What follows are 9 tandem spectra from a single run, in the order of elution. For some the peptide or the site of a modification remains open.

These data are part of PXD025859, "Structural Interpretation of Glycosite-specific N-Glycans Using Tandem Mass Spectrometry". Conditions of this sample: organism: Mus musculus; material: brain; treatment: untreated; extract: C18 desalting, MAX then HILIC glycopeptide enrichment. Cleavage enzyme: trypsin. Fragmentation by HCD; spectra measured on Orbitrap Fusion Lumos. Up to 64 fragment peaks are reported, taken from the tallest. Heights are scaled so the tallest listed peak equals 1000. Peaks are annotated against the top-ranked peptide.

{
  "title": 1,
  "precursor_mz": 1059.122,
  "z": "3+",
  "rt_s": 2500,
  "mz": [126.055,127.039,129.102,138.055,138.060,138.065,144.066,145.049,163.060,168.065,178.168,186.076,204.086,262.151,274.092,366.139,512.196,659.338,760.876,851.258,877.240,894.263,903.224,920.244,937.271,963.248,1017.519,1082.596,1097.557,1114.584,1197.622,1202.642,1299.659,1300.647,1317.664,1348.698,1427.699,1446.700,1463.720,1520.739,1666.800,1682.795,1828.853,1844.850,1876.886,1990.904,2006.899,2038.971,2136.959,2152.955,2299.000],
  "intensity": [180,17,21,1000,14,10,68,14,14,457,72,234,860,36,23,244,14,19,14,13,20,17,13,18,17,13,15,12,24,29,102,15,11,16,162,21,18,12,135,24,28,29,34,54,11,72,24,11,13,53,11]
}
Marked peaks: -
Top hit: unassigned

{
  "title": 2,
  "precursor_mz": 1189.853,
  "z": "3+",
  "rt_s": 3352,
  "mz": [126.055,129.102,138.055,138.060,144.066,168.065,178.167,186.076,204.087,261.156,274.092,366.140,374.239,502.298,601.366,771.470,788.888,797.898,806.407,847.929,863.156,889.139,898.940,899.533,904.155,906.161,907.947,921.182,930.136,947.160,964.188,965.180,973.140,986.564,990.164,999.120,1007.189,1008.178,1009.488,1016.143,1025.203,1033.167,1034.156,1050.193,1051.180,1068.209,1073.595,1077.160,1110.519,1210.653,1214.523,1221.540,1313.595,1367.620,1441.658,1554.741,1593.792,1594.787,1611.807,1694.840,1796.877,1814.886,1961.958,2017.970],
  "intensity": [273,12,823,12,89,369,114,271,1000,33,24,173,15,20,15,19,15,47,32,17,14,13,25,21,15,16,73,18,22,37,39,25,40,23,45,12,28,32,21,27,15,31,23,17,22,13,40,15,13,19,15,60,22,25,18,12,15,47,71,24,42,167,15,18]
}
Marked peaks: 261.156 [y2+]; 374.239 [y3+]; 502.298 [y4+]; 601.366 [y5+]; 771.470 [y7+]; 899.533 [y9+]; 986.564 [y10+]; 1073.595 [y11+]; 1210.653 [y12+]; 1110.519 [b12+]; 129.102 [y1-H2O+]; 1221.540 [b13-NH3+]; 138.055 [HexNAc fragment oxonium]; 144.066 [HexNAc fragment oxonium]; 168.065 [HexNAc-2H2O oxonium]; 186.076 [HexNAc-H2O oxonium]; 204.087 [HexNAc oxonium]; 366.140 [HexHexNAc oxonium]; 806.407 [Y0++]; 907.947 [Y1++]; 1009.488 [Y2++]; 1611.807 [Y0+]; 1814.886 [Y1+]; 2017.970 [Y2+]
Top hit: EASNHSSGAGLVQINK plus an N-glycan near 1956 Da; its composition is open - 90%

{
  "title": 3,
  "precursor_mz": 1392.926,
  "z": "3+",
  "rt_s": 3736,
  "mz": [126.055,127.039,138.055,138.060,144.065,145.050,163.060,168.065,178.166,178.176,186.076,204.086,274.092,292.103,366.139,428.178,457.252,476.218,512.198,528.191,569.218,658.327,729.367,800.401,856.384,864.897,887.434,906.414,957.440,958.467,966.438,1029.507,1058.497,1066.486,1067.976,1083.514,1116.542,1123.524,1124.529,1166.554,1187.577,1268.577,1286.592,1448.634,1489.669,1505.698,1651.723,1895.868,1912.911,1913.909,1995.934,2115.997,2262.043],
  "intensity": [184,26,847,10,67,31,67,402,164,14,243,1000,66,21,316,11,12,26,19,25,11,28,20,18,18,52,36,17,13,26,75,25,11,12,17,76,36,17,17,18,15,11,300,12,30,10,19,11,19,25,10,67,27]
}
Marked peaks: 457.252 [y4+]; 658.327 [y7+]; 729.367 [y8+]; 800.401 [y9+]; 887.434 [y10+]; 958.467 [y11+]; 1029.507 [y12+]; 1116.542 [y13+]; 1187.577 [y14+]; 864.897 [y20++]; 856.384 [y20-NH3++]; 1166.554 [b14-H2O+]; 138.055 [HexNAc fragment oxonium]; 144.065 [HexNAc fragment oxonium]; 168.065 [HexNAc-2H2O oxonium]; 186.076 [HexNAc-H2O oxonium]; 204.086 [HexNAc oxonium]; 366.139 [HexHexNAc oxonium]; 512.198 [HexHexNAcFuc oxonium]; 528.191 [Hex2HexNAc oxonium]; 1058.497 [Y1++]; 1912.911 [Y0+]; 2115.997 [Y1+]; 2262.043 [Y1+Fuc+]; 428.178 [internal PGGTD]; 1913.909 [Y0+ isotope]
Top hit: ALPGGTDNASAASAAGGSGPQR with an N-glycan of about 2264 Da, composition not settled - 90%

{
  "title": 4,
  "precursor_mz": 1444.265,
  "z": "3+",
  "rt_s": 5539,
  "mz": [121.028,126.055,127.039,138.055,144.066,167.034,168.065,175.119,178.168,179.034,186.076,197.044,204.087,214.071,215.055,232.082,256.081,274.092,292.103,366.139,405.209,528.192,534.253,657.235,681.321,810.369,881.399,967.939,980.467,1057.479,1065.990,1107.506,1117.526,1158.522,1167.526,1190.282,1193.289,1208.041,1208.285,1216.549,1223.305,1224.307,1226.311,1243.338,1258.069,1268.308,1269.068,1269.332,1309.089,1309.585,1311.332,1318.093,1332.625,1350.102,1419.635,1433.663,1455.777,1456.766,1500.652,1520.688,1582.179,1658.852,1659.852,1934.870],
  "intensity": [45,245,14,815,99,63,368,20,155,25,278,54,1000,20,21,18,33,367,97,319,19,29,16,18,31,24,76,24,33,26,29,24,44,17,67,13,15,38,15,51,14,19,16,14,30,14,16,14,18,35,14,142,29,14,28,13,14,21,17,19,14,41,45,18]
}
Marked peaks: -
Top hit: no confident match

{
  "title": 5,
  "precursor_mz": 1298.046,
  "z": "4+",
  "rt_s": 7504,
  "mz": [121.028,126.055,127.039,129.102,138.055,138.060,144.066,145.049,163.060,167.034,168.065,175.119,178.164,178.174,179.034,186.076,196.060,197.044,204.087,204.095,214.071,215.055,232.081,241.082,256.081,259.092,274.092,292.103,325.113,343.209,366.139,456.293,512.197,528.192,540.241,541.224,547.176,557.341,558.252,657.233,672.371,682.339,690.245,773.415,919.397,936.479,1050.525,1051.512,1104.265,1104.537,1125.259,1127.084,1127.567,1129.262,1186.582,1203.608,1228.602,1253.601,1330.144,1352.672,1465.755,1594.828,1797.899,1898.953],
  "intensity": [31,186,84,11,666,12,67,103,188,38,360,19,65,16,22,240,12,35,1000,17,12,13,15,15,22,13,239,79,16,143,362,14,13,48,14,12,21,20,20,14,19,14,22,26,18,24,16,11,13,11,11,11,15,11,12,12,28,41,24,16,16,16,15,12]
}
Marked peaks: 175.119 [y1+]; 343.209 [y3+]; 456.293 [y4+]; 557.341 [y5+]; 672.371 [y6+]; 773.415 [y7+]; 936.479 [y8+]; 1050.525 [y9+]; 1594.828 [y14+]; 558.252 [b6+]; 1104.537 [b11+]; 1203.608 [b12+]; 540.241 [b6-H2O+]; 541.224 [b6-NH3+]; 1186.582 [b12-NH3+]; 138.055 [HexNAc fragment oxonium]; 144.066 [HexNAc fragment oxonium]; 168.065 [HexNAc-2H2O oxonium]; 186.076 [HexNAc-H2O oxonium]; 204.087 [HexNAc oxonium]; 274.092 [NeuAc-H2O oxonium]; 292.103 [NeuAc oxonium]; 366.139 [HexHexNAc oxonium]; 512.197 [HexHexNAcFuc oxonium]; 528.192 [Hex2HexNAc oxonium]; 657.233 [HexHexNAcNeuAc oxonium]; 1228.602 [Y1++]; 1330.144 [Y2++]
Top hit: ESGANVTGFQLVNYTDTIPAR carrying about 2936 Da of N-glycan of unsettled composition - 90%

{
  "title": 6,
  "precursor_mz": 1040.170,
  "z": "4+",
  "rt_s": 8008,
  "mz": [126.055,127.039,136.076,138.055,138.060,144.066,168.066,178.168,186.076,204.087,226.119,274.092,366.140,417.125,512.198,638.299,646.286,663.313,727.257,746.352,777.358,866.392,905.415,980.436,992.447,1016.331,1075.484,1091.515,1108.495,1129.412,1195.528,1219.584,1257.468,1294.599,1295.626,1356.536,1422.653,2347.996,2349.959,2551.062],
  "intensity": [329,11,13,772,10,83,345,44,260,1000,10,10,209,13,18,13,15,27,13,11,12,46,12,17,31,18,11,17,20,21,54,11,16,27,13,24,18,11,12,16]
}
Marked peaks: 663.313 [y6+]; 777.358 [y7+]; 905.415 [y9+]; 992.447 [y10+]; 646.286 [y6-NH3+]; 226.119 [b3-H2O+]; 138.055 [HexNAc fragment oxonium]; 144.066 [HexNAc fragment oxonium]; 168.066 [HexNAc-2H2O oxonium]; 186.076 [HexNAc-H2O oxonium]; 204.087 [HexNAc oxonium]; 274.092 [NeuAc-H2O oxonium]; 366.140 [HexHexNAc oxonium]; 512.198 [HexHexNAcFuc oxonium]; 1091.515 [Y0+]; 1294.599 [Y1+]
Top hit: VSGANPMSSNK, glycosylated (about 3065 Da of glycan, composition uncertain), taking the precursor as the M+1 isotope peak - 90%

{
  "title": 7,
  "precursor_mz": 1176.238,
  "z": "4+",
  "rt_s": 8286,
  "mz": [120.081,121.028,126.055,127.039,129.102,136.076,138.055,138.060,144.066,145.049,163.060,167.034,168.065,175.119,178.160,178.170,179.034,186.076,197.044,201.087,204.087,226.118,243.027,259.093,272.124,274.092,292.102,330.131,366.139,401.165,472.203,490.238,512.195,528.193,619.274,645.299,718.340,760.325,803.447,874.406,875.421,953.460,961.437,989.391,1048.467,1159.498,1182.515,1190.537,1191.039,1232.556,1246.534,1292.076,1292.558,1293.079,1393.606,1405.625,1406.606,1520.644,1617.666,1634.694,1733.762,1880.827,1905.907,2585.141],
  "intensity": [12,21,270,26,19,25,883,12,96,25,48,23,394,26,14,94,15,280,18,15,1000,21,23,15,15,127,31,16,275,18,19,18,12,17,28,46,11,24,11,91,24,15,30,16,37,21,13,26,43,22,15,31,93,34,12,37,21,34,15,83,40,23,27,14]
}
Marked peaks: 175.119 [y1+]; 645.299 [y5+]; 760.325 [y6+]; 989.391 [y8+]; 1159.498 [y10+]; 1246.534 [y11+]; 803.447 [b6+]; 138.055 [HexNAc fragment oxonium]; 144.066 [HexNAc fragment oxonium]; 168.065 [HexNAc-2H2O oxonium]; 186.076 [HexNAc-H2O oxonium]; 204.087 [HexNAc oxonium]; 366.139 [HexHexNAc oxonium]; 512.195 [HexHexNAcFuc oxonium]; 528.193 [Hex2HexNAc oxonium]; 1190.537 [Y0++]; 1292.076 [Y1++]; 1393.606 [Y2++]; 120.081 [Imm-F]; 136.076 [Imm-Y]; 1191.039 [Y0++ isotope]
Top hit: FKLDWLGNC[Carbamidomethyl]SGLNDDSYGYR with an N-glycan of about 2321 Da, composition not settled, taking the precursor as the M+1 isotope peak - 90%

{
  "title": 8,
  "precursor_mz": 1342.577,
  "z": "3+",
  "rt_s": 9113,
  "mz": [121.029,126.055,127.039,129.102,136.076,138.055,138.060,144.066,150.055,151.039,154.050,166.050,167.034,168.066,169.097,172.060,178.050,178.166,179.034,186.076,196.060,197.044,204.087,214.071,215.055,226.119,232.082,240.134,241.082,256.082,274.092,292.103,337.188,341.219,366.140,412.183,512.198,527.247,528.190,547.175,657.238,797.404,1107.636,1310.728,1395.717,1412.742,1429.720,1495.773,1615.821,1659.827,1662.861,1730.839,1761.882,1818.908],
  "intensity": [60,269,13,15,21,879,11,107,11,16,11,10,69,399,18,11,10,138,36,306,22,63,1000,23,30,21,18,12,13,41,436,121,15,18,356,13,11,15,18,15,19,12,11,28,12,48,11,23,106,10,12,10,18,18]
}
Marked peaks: -
Top hit: unidentified

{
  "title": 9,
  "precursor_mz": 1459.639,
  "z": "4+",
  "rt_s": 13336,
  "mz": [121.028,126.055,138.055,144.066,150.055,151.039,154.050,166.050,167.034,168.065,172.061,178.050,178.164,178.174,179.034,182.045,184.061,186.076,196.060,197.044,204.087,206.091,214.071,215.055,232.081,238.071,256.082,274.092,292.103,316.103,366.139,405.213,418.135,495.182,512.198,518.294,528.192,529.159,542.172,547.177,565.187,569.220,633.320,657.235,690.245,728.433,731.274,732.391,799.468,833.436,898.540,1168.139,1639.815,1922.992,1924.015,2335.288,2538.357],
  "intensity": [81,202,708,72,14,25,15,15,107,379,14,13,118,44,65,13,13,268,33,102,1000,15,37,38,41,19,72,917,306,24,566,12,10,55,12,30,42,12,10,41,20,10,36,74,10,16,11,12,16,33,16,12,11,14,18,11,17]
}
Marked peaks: -
Top hit: unassigned